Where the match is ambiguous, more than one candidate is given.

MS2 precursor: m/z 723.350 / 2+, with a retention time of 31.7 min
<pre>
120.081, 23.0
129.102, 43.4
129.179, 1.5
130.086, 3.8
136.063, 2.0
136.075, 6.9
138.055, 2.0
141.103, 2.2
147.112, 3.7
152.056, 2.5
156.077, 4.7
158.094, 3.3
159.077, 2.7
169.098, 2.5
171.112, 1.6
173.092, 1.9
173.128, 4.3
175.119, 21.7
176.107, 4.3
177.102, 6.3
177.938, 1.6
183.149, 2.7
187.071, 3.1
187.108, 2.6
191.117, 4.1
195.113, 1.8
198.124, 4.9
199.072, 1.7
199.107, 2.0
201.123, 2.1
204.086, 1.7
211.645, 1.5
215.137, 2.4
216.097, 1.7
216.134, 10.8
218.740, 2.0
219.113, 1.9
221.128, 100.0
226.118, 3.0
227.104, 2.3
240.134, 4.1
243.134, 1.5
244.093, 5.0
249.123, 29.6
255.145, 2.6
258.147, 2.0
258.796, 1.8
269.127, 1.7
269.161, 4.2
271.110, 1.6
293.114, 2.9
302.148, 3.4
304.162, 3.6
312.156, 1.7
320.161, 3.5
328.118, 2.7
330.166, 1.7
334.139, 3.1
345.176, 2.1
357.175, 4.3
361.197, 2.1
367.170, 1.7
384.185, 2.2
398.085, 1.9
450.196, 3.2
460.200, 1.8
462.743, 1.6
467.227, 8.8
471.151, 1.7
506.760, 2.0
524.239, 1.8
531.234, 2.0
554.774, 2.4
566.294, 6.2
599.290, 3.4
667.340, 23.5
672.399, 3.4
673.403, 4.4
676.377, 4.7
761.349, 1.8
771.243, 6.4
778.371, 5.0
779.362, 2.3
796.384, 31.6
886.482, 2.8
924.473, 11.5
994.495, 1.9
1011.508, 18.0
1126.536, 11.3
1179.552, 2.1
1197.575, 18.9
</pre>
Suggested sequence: TFADSKETVYER - 0.99
Monoisotopic mass: 1444.6834 Da
Intensity explained: 70%
Bond coverage: 10 of 11
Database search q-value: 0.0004
Precursor neutral mass: 1444.685 Da
Peptide ends: one end was not made by the enzyme
Matched peaks: 175.119 [y1], 304.162 [y2], 467.227 [y3], 566.294 [y4], 667.340 [y5], 796.384 [y6], 924.473 [y7], 462.743 [y7 2+], 1011.508 [y8], 1126.536 [y9], 1197.575 [y10], 599.290 [y10 2+], 249.123 [b2], 320.161 [b3], 779.362 [b7], 158.094 [y1-NH3], 450.196 [y3-NH3], 778.371 [y6-H2O], 994.495 [y8-NH3], 554.774 [y9-H2O 2+], 1179.552 [y10-H2O], 302.148 [b3-H2O], 761.349 [b7-H2O], 221.128 [a2], 159.077 [int. AD-CO], 173.128 [int. TV-CO], 187.071 [int. AD], 191.117 [int. FA-CO], 198.124 [int. SK-H2O], 201.123 [int. TV], 216.134 [int. SK], 219.113 [int. FA], 240.134 [int. KE-H2O], 258.147 [int. KE], 293.114 [int. YE], 312.156 [int. ETV-H2O], 330.166 [int. ETV], 334.139 [int. FAD], 345.176 [int. SKE], 120.081 [imm F], 136.075 [imm Y]

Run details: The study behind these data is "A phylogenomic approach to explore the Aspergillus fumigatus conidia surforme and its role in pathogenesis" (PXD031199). Experimental condition: material: conidial surface peptides (trypsin shaving); medium: potato dextrose agar. Enzyme: trypsin. What were the spectra measured on? Q Exactive HF.